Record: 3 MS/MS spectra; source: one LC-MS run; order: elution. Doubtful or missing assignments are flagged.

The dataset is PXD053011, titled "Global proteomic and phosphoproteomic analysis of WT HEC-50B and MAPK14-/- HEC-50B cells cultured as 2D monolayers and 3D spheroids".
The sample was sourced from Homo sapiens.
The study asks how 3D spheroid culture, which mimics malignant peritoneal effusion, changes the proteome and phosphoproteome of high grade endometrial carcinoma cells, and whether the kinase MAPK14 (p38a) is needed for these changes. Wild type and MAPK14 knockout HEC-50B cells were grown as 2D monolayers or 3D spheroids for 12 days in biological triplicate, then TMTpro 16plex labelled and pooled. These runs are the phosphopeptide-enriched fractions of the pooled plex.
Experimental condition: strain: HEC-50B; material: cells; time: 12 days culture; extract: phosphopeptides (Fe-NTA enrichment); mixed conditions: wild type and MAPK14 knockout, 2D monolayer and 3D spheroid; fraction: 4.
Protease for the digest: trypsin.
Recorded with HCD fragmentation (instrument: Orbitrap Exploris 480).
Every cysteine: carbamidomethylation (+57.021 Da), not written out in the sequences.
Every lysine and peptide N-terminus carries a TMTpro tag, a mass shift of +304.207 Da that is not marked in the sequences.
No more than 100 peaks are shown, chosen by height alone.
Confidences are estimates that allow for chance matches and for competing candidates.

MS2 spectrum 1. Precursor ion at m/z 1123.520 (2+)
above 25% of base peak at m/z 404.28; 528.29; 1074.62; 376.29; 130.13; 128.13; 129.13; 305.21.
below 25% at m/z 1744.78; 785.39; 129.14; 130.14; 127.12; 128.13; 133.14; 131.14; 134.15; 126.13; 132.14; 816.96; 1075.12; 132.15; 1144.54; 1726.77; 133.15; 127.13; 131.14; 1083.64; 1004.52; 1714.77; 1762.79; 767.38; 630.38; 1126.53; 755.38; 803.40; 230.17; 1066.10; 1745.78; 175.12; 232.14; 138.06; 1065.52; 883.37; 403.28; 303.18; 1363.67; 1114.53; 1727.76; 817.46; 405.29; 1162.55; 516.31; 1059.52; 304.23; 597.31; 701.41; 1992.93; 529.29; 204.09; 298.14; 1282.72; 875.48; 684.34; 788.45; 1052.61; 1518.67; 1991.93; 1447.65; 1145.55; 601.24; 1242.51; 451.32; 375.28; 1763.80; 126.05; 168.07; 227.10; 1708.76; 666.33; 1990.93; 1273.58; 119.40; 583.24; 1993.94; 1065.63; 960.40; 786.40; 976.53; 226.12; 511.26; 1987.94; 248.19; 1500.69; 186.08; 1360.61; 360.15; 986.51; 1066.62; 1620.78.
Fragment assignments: 175.12 y1 | 232.14 y2 | 303.18 y3 | 528.29 y5 | 883.37 y8 | 1242.51 y11 | 404.28 b1 | 630.38 b3 | 701.41 b4 | 788.45 b5 | 875.48 b6 | 1004.52 b7 | 1363.67 b10 | 511.26 y5-NH3 | 597.31 y6-H3PO4 | 684.34 y7-H3PO4 | 785.39 y8-H3PO4 | 1144.54 y11-H3PO4 | 1273.58 y12-H3PO4 | 1360.61 y13-H3PO4 | 1447.65 y14-H3PO4 | 1518.67 y15-H3PO4 | 1744.78 y17-H3PO4 | 986.51 b7-H2O | 1620.78 b13-H3PO4 | 376.29 a1 | 976.53 a7 | 226.12 PQ internal | 227.10 PE internal | 298.14 PEA internal | 360.15 PFD internal | 601.24 PEASSE internal | 305.21 cleaved tag | 126.13 tag reporter | 127.12 tag reporter | 127.13 tag reporter | 128.13 tag reporter | 128.13 tag reporter | 129.13 tag reporter | 129.14 tag reporter | 130.13 tag reporter | 130.14 tag reporter | 131.14 tag reporter | 131.14 tag reporter | 132.14 tag reporter | 132.15 tag reporter | 133.14 tag reporter | 133.15 tag reporter | 134.15 tag reporter | 405.29 b1 iso1 | 529.29 y5 iso1 | 786.40 y8-H3PO4 iso1 | 1745.78 y17-H3PO4 iso1
Best hit: VPEASSEPFDTSS[Phospho]PQAGR, probability 0.95

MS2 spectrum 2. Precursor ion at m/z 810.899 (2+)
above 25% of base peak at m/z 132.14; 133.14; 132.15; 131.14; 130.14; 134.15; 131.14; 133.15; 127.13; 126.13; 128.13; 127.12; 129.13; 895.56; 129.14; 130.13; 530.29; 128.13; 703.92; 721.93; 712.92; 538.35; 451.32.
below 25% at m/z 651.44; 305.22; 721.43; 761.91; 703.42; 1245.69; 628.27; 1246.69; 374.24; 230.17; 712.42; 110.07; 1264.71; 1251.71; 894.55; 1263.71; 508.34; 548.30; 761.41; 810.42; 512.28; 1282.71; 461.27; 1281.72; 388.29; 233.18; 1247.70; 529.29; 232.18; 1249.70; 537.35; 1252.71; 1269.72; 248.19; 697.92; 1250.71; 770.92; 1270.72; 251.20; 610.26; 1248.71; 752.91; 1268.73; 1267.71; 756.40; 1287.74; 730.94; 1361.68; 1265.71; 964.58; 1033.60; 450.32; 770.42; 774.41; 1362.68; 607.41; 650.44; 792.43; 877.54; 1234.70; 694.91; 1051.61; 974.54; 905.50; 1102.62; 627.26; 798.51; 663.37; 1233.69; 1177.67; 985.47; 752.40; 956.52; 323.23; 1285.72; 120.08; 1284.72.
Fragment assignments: 451.32 y1 | 538.35 y2 | 651.44 y3 | 798.51 y4 | 895.56 y5 | 877.54 y5-H2O | 964.58 y6-H3PO4 | 1051.61 y7-H3PO4 | 461.27 b2-H3PO4 | 628.27 b3-H3PO4 | 985.47 b6-H3PO4 | 761.91 parent-H3PO4++ | 120.08 imm F | 305.22 cleaved tag | 126.13 tag reporter | 127.12 tag reporter | 127.13 tag reporter | 128.13 tag reporter | 128.13 tag reporter | 129.13 tag reporter | 129.14 tag reporter | 130.13 tag reporter | 130.14 tag reporter | 131.14 tag reporter | 131.14 tag reporter | 132.14 tag reporter | 132.15 tag reporter | 133.14 tag reporter | 133.15 tag reporter | 134.15 tag reporter
Best hit: S[Phospho]SS[Phospho]PFLSK, probability 0.55; else SS[Phospho]S[Phospho]PFLSK, probability 0.45

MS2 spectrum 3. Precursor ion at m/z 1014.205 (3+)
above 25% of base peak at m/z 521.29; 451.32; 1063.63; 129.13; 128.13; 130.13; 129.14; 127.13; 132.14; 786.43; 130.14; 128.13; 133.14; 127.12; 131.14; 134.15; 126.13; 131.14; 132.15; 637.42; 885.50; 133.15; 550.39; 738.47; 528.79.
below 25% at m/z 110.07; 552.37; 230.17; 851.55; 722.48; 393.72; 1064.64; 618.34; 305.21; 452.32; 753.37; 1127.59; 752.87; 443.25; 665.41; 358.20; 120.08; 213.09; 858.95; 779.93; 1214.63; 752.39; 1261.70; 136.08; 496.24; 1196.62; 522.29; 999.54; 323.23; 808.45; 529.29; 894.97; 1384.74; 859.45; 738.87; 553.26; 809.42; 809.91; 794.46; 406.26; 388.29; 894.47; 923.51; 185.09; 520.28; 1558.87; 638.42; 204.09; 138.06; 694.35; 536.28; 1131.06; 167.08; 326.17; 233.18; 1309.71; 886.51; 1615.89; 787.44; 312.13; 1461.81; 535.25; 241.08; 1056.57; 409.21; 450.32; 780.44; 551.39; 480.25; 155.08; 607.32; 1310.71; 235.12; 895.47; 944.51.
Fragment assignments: 451.32 y1 | 550.39 y2 | 637.42 y3 | 738.47 y4 | 851.55 y5 | 1063.63 y7 | 406.26 b1 | 521.29 b2 | 618.34 b3 | 786.43 b5 | 885.50 b6 | 999.54 b7 | 1056.57 b8 | 1214.63 b10 | 1384.74 b12 | 1261.70 y9-H3PO4 | 1461.81 y11-H3PO4 | 1558.87 y12-H3PO4 | 779.93 y12-H3PO4++ | 1615.89 y13-H3PO4 | 808.45 y13-H3PO4++ | 1196.62 b10-H2O | 1309.71 b11-H2O | 155.08 GP internal | 167.08 PS-H2O internal | 185.09 PS internal | 213.09 DP internal | 326.17 PDL internal | 536.28 PPAVNG internal | 305.21 cleaved tag | 126.13 tag reporter | 127.12 tag reporter | 127.13 tag reporter | 128.13 tag reporter | 128.13 tag reporter | 129.13 tag reporter | 129.14 tag reporter | 130.13 tag reporter | 130.14 tag reporter | 131.14 tag reporter | 131.14 tag reporter | 132.14 tag reporter | 132.15 tag reporter | 133.14 tag reporter | 133.15 tag reporter | 134.15 tag reporter | 452.32 y1 iso1 | 522.29 b2 iso1 | 551.39 y2 iso1 | 638.42 y3 iso1 | 780.44 y12-H3PO4++ iso1 | 787.44 b5 iso1 | 886.51 b6 iso1 | 1064.64 y7 iso1 | 1310.71 b11-H2O iso1
Best hit: TDPPAVNGASLGPSIS[Phospho]EPDLTSVK, probability 0.85